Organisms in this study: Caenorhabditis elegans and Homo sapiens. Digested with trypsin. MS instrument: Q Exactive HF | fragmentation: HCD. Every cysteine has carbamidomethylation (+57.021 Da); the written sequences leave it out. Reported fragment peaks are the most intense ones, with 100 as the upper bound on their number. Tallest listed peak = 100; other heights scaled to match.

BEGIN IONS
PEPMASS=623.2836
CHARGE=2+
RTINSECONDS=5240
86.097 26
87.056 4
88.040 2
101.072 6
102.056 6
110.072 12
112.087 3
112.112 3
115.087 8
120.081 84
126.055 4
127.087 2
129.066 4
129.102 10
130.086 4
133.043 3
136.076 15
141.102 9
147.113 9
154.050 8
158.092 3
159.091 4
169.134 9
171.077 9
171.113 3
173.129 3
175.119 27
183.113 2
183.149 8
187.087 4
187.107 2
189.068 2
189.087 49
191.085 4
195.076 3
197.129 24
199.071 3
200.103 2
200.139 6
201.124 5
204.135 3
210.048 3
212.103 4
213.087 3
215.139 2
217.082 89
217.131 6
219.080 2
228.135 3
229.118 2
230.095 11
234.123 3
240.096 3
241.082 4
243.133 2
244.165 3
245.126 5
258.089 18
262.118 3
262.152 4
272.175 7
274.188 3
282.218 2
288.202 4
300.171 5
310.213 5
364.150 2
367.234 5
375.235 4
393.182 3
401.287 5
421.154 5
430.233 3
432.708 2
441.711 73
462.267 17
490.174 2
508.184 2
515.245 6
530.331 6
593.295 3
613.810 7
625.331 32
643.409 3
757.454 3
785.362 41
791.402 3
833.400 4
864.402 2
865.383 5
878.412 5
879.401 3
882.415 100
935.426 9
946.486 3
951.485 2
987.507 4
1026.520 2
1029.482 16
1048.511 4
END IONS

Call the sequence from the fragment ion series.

The 2+ precursor ion, m/z 623.2836, has neutral mass 1244.553 Da.

Stepping through the y ions from the C-terminus, beginning from water plus a proton (19.018):
y1 175.119: +156.101 = R
y2 262.152: +87.033 = S
y3 375.235: +113.083 = L/I
y4 462.267: +87.032 = S
y5 625.331: +163.064 = Y
y6 785.362: +160.031 = C(+57.02)
y7 882.415: +97.053 = P
y8 1029.482: +147.067 = F
MH+ - last y ion: 216.08 = a mass that would fit D + T, or E + S

b ladder from the N-terminus, baseline proton = 1.007:
b2 217.082: +216.075 = a mass that would fit D + T, or E + S
b3 364.150: +147.068 = F

Partial sequence: <gap 216.075>FPCYSLSR. Leu and Ile weigh the same, so both are written L.

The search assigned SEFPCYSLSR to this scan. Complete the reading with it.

SE accounts for the 216.075 gap (calc. 216.075).
Its calculated mass is 1244.550 Da, and the precursor gives 1244.553.

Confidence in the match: 0.99
Matched peaks:
175.119: y1
262.152: y2
375.235: y3
462.267: y4
625.331: y5
785.362: y6
393.182: y6++
882.415: y7
441.711: y7++
1029.482: y8
515.245: y8++
217.082: b2
364.150: b3
158.092: y1-NH3
245.126: y2-NH3
864.402: y7-H2O
865.383: y7-NH3
432.708: y7-H2O++
199.071: b2-H2O
189.087: a2
173.129: int(SL-CO)
183.113: int(SL-H2O)
201.124: int(SL)
230.095: int(PC-CO)
258.089: int(PC)
421.154: int(PCY)
508.184: int(PCYS)
86.097: L/I immonium
102.056: E immonium
112.087: R-NH3 immonium
120.081: F immonium
133.043: C(cam) immonium
136.076: Y immonium